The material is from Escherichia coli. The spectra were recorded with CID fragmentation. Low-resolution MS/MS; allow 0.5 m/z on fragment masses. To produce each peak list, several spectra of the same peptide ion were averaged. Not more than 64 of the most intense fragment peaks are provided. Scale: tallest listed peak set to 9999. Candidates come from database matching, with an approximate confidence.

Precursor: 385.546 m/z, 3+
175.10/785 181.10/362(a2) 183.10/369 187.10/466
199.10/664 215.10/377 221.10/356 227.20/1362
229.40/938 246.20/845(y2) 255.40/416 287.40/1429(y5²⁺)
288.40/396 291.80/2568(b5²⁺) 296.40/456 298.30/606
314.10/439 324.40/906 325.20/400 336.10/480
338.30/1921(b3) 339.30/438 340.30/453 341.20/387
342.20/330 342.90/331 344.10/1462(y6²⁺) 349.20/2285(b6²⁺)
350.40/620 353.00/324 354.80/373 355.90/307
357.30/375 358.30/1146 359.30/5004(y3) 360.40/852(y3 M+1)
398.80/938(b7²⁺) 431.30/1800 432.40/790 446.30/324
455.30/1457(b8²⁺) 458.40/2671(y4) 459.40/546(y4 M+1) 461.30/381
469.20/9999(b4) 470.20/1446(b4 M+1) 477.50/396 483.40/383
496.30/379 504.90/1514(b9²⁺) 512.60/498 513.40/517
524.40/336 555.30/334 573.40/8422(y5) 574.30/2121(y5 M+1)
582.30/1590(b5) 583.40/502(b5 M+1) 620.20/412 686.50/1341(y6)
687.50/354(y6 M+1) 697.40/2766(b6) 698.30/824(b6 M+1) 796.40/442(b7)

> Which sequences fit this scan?
1) HAEMLDVIVK (99%)